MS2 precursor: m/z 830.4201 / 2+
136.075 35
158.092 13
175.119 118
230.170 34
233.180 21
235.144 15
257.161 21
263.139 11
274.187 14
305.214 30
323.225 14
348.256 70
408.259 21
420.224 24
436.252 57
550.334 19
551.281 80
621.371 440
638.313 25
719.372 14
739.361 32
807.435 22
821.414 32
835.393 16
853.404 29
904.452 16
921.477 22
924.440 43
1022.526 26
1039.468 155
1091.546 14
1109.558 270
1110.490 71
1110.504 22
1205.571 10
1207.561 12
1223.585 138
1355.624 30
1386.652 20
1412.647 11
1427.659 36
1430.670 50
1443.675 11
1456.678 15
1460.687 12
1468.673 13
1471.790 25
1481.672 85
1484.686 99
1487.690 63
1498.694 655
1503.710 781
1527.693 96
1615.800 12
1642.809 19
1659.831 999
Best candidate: (+304.21)-MDSTNADALYVR (0.99)
Modifications: a TMTpro tag on the N-terminus; Chemical formula: C64[13C]7H115N17[15N]2O24S; Monoisotopic mass: 1658.8259 Da; Order not fixed by the main ion series: none
Annotated peaks:
mz,ion
175.119,y1
274.187,y2
550.334,y4
621.371,y5
807.435,y7
921.477,y8
1022.526,y9
1109.558,y10
436.252,b1
551.281,b2
638.313,b3
739.361,b4
853.404,b5
924.440,b6
1039.468,b7
1110.504,b8
1223.585,b9
1386.652,b10
158.092,y1-NH3
257.161,y2-NH3
420.224,y3-NH3
719.372,y6-NH3
904.452,y8-NH3
1091.546,y10-H2O
1207.561,y11-NH3
835.393,b5-H2O
1205.571,b9-H2O
408.259,a1
821.414,prec-H2O++
1659.831,prec
136.075,Imm-Y
305.214,cleaved tag

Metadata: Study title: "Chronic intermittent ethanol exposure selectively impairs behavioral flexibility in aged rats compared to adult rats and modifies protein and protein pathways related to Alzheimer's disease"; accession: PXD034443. Species: Rattus norvegicus. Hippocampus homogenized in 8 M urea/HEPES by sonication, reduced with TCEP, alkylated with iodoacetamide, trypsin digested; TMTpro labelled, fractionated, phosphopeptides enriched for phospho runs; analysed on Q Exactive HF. The sample: material: hippocampus; time: young adult (8 weeks old at start); tmt mix: ethanol gavage and water gavage rats; fraction: 18. Digestion: trypsin. The data come from Q Exactive HF.